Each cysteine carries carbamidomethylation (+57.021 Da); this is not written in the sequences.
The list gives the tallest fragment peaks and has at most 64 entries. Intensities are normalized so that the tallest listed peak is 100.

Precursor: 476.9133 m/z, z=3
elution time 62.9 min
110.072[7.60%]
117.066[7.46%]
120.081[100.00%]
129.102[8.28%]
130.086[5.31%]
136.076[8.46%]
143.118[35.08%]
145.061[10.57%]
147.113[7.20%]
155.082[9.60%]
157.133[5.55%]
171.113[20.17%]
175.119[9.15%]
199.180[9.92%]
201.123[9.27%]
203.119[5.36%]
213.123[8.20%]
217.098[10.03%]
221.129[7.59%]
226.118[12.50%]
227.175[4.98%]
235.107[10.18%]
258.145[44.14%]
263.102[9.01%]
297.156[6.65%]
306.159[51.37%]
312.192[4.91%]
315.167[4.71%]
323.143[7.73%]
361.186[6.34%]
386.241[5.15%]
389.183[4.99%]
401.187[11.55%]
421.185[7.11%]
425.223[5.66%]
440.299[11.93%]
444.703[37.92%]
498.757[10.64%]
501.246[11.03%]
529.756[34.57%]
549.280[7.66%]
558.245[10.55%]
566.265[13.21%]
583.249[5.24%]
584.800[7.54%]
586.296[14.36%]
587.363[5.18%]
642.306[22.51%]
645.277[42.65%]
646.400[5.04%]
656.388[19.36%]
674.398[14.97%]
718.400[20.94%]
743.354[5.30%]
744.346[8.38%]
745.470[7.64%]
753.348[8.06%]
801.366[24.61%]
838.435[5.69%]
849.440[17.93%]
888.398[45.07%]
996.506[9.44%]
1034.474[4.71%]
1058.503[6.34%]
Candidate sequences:
- SGLLGLSGVSHDMR [99%]
Mass error: -0.7 ppm
Protein: Acetate kinase (ackA, A0ABX6ED77)
Fragment assignments: 110.072: immonium H | 117.066: a2+ | 143.118: GL-CO internal | 145.061: b2+ | 171.113: GL internal | 175.119: y1+ | 199.180: LL-CO internal | 201.123: LS internal | 227.175: LL internal | 258.145: b3+ | 306.159: y2+ | 315.167: GLSG internal | 323.143: y5++ | 401.187: y7++ | 421.185: y3+ | 444.703: y8++ | 501.246: y9++ | 529.756: y10++ | 558.245: y4+ | 586.296: y11++ | 645.277: y5+ | 744.346: y6+ | 801.366: y7+ | 888.398: y8+ | 1058.503: y10+

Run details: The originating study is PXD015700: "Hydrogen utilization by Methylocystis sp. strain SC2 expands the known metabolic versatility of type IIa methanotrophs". The sample material stems from Methylocystis hydrogenophila. Protein cleavage by trypsin. Note that the instrument was Q Exactive.